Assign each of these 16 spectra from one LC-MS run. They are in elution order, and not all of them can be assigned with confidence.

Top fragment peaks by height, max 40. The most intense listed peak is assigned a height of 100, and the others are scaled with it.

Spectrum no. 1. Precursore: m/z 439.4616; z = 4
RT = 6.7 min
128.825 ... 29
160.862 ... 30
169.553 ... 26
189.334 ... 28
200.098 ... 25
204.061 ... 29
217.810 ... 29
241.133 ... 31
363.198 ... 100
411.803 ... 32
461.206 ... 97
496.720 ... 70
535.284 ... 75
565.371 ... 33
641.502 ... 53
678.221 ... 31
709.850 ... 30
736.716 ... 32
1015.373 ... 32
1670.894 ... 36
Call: TAHVHTC[Carbamidomethyl]GGAVETASTR (90%)
Measured neutral mass: 1753.817 Da | Order not shown by the fragments: T1-G9, V11-E12, T13-A14, S15-R17
Peak annotations:
363.198  y3
461.206  b9^2
496.720  b10^2
535.284  y5

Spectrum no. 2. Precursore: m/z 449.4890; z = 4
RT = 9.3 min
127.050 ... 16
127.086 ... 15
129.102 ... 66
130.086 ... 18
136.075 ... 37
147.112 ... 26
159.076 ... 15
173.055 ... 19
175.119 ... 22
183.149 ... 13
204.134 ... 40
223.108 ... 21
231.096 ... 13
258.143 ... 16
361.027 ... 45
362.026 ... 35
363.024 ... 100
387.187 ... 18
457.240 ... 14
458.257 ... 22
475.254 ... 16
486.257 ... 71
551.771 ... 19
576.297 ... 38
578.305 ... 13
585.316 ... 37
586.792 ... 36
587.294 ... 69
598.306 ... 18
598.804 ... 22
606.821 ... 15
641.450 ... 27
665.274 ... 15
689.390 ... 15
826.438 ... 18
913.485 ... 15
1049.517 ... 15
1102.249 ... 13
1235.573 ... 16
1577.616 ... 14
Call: none found
Measured neutral mass: 1793.927 Da

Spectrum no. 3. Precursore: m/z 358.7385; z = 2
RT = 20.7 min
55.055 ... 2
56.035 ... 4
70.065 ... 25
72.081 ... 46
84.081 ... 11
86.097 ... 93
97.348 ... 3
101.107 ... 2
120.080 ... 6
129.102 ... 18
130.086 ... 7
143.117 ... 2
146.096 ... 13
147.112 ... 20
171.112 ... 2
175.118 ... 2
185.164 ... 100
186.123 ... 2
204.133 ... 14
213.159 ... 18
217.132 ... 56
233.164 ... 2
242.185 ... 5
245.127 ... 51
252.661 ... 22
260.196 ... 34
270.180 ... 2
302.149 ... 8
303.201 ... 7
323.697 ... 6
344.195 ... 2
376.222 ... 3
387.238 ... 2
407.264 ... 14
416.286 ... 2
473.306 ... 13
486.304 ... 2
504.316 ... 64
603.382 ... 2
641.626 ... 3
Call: no peptide assigned
Measured neutral mass: 715.462 Da

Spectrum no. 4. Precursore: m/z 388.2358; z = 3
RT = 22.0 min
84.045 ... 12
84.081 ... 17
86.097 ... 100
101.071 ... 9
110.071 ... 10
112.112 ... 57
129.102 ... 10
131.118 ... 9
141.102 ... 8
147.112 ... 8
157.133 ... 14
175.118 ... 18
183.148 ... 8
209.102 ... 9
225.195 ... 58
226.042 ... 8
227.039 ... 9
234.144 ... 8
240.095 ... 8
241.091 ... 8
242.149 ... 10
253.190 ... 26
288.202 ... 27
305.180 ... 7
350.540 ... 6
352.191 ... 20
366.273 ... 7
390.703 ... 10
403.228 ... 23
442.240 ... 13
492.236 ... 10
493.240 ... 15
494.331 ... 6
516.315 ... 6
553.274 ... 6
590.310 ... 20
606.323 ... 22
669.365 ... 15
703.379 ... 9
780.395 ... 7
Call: unidentified
Measured neutral mass: 1161.686 Da

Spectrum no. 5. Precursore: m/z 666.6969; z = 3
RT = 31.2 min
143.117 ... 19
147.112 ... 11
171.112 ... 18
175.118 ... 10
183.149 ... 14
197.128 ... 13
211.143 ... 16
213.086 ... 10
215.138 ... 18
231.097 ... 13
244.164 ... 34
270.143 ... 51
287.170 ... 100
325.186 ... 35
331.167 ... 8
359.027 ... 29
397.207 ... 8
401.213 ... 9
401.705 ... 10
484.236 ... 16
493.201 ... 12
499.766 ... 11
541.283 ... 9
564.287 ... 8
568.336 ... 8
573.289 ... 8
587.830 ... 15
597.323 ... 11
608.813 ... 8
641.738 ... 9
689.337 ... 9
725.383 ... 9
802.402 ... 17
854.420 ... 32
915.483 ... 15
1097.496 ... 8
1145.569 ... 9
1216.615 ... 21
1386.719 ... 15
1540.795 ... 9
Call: unassigned
Measured neutral mass: 1997.069 Da
Part of the spectrum fits: ELTTEIDNNIEQISSYK, 3+, precursor 666.33. Ions: y1 147.112, y3 397.207, y4 484.236, y5 597.323, y6 725.383, y7 854.420

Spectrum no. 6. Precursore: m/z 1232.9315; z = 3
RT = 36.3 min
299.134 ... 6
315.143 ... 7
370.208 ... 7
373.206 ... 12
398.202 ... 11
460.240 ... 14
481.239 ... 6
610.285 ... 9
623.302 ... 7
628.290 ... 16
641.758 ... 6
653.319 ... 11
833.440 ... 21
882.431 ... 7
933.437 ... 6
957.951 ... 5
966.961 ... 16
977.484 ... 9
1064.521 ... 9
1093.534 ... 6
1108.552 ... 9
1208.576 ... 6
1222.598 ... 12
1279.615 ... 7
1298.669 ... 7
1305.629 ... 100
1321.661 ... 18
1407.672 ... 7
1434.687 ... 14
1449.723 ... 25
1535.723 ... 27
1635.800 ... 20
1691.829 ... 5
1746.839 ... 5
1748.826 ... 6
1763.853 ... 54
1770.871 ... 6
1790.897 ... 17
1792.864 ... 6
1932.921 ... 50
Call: unidentified
Measured neutral mass: 3695.773 Da

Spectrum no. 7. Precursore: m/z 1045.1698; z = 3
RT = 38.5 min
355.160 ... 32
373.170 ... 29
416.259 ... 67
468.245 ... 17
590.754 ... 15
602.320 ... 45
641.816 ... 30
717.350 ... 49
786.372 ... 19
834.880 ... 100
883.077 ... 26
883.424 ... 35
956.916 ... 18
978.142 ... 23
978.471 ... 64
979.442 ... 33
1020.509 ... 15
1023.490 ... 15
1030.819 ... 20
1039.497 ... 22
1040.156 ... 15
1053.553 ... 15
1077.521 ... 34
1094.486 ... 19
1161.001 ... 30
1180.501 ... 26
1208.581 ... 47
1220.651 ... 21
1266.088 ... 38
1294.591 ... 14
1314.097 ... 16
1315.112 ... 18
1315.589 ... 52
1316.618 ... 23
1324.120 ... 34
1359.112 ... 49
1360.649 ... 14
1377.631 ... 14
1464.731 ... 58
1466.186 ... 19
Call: none found
Measured neutral mass: 3132.488 Da

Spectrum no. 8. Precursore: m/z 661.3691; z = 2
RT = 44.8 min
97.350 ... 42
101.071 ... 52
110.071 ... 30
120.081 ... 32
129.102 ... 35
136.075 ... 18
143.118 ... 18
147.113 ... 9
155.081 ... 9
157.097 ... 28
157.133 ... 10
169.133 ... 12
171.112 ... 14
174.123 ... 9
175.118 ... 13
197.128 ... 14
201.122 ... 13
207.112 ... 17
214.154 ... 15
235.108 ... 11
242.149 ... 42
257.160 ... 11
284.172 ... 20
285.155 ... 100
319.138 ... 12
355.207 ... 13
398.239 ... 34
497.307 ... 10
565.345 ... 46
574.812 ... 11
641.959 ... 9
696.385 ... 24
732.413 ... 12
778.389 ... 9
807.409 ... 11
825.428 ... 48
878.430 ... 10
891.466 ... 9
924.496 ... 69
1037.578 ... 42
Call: not identified
Measured neutral mass: 1320.724 Da

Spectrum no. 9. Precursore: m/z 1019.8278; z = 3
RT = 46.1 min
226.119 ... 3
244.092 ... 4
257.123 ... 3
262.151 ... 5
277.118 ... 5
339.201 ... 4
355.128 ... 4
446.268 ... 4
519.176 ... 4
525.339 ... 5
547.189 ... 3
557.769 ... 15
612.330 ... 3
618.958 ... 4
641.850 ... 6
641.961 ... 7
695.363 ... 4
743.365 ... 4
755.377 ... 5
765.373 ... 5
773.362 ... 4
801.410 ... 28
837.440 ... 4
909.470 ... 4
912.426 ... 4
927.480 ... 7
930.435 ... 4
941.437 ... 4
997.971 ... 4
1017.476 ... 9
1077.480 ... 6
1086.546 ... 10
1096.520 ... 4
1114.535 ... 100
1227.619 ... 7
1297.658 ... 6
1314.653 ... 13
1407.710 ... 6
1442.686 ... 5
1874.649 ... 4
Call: unassigned
Measured neutral mass: 3056.462 Da

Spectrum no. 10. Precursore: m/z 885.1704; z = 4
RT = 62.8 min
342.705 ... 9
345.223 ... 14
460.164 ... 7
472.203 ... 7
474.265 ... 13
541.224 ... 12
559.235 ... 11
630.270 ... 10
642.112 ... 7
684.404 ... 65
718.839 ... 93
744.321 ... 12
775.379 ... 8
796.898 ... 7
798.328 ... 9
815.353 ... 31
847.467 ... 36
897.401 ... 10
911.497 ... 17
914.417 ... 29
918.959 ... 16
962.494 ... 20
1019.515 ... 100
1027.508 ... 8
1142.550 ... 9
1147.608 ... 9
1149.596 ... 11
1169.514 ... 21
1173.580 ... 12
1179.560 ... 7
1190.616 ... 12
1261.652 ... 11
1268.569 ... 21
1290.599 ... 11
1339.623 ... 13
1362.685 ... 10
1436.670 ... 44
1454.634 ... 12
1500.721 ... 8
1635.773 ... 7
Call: unassigned
Measured neutral mass: 3536.652 Da

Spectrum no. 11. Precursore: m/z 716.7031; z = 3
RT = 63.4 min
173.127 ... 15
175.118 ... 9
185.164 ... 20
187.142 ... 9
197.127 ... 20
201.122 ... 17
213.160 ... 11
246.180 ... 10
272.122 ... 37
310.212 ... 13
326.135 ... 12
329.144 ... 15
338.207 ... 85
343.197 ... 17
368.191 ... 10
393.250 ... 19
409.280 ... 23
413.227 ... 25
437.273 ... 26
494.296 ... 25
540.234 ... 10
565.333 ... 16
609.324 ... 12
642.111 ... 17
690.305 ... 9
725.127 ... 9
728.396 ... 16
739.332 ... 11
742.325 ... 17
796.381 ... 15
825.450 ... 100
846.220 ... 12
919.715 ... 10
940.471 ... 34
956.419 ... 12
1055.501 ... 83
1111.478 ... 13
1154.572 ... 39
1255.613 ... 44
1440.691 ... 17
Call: not identified
Measured neutral mass: 2147.087 Da

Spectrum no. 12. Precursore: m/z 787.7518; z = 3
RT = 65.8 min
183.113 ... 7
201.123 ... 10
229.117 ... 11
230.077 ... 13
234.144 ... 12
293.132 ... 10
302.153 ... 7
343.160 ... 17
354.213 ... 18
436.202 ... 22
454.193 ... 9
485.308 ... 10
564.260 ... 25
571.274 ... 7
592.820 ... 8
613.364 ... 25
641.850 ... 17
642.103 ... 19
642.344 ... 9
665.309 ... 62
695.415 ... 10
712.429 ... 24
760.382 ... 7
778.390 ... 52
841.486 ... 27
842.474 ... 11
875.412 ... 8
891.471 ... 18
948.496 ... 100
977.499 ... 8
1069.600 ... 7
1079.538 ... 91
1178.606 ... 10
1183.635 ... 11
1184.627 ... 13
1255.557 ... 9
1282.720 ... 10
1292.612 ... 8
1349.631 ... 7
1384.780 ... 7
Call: no peptide assigned
Measured neutral mass: 2360.234 Da

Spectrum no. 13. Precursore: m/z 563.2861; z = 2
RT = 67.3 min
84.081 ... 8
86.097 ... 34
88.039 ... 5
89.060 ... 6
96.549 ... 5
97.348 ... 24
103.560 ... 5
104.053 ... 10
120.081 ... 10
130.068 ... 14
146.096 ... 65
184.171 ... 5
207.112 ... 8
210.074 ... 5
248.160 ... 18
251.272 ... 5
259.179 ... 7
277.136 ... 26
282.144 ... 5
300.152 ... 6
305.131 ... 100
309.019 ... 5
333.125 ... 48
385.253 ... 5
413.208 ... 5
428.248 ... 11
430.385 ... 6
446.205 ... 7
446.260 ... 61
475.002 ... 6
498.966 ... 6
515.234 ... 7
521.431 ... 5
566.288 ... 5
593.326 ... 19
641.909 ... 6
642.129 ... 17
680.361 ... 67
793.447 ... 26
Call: no peptide assigned
Measured neutral mass: 1124.558 Da

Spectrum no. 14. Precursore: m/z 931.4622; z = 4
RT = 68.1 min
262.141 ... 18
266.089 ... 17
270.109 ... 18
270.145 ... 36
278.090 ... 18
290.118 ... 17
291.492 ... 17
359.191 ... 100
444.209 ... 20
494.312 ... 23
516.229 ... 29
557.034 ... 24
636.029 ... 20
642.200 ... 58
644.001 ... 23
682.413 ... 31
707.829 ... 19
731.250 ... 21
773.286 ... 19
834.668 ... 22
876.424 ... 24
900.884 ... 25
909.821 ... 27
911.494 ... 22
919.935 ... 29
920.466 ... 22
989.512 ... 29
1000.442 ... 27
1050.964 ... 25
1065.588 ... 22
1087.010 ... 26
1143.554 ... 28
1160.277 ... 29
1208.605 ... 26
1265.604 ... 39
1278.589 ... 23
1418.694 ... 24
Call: unknown
Measured neutral mass: 3721.820 Da

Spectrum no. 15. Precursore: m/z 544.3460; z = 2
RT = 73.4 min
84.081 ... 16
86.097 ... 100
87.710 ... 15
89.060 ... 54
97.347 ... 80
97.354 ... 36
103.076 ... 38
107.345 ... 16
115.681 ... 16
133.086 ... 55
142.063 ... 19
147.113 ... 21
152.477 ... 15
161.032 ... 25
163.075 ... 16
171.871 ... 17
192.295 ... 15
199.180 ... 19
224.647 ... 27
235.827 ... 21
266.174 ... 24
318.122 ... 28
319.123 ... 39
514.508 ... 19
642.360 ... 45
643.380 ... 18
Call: no reliable match
Measured neutral mass: 1086.677 Da

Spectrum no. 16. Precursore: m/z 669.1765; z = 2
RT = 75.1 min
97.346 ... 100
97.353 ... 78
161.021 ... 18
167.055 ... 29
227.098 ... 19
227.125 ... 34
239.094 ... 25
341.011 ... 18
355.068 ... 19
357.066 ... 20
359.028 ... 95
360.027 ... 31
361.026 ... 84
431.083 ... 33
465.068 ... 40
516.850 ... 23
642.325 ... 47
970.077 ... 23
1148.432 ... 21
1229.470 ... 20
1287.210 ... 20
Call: no peptide assigned
Measured neutral mass: 1336.338 Da

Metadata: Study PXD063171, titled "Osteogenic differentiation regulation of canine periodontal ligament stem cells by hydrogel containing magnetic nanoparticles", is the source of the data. The sample material stems from Canis lupus lupus. Sample conditions: material: periodontal ligament stem cells. Peptides were produced with trypsin as the protease. Data acquired on Q Exactive.